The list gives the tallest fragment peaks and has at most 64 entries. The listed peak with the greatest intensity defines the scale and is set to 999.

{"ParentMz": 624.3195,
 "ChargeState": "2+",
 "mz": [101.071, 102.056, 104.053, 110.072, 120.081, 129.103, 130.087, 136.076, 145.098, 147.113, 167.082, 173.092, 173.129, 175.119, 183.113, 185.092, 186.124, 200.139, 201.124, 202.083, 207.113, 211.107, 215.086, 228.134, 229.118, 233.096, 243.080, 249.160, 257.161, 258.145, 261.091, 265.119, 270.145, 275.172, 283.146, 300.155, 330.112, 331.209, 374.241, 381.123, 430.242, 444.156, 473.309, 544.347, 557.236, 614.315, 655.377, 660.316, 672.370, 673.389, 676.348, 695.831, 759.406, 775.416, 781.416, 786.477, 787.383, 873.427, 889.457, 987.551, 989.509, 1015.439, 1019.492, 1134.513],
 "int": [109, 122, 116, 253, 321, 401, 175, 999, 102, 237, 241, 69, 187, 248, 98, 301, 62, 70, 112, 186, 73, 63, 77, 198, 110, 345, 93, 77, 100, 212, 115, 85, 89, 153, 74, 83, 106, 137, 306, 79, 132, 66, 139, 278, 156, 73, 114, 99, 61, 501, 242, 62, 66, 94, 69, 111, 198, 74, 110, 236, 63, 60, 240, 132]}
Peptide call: EMSNIEAVVQK (99%)
Elemental formula: C52H90N14O19S
Explained intensity: 41%
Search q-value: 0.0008
Species: Trypanosoma brucei
Assigned peaks: 673.389: y6, 129.103: y1-H2O, 233.096: a2, 374.241: y3, 544.347: y5, 147.113: y1, 987.551: y9, 258.145: y2-NH3, 130.087: y1-NH3, 557.236: b5-H2O, 275.172: y2, 473.309: y4, 102.056: a1, 104.053: immonium M, 261.091: b2, 655.377: y6-H2O, 786.477: y7, 101.071: immonium Q, 330.112: b3-H2O, 257.161: y2-H2O, 243.080: b2-H2O, 300.155: internal-EAV, 444.156: b4-H2O

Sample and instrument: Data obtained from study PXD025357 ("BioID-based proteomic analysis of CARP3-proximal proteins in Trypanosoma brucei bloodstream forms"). Organism: Trypanosoma brucei. Sample conditions: material: cells; time: bloodstream form. The peptides come from proteins digested with trypsin. The peptides were measured on Q Exactive. Fragment m/z values are singly charged equivalents where a charge could be assigned, and as recorded otherwise.